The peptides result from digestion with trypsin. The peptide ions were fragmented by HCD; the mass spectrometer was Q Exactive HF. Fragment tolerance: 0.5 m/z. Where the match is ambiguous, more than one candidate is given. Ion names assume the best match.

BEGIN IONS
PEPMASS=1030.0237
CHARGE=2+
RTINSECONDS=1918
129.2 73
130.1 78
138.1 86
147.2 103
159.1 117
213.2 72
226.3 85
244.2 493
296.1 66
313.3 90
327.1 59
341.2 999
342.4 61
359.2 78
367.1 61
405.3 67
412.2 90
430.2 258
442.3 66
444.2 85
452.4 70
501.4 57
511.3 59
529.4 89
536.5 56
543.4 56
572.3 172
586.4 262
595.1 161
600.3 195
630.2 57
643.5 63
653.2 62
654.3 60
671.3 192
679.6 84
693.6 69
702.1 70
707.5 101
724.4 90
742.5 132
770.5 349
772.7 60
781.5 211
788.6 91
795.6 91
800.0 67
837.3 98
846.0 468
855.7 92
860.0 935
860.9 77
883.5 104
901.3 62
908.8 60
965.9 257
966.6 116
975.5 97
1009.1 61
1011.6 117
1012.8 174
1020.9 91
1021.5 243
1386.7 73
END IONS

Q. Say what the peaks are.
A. 147.2 = y1; 244.2 = y2; 341.2 = y3; 313.3 = b2; 724.4 = b6; 781.5 = b7; 795.6 = b15²⁺; 860.0 = b16²⁺; 130.1 = y1-NH3; 226.3 = y2-H2O; 452.4 = y4-H2O; 296.1 = b2-NH3; 707.5 = b6-NH3; 975.5 = b9-NH3; 1386.7 = b14-NH3; 595.1 = b5 or b11²⁺; 1020.9 = parent-H2O²⁺; 159.1 = immonium W

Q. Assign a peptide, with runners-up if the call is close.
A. RRPQGEGPNPVAGSWEPPK [0.99]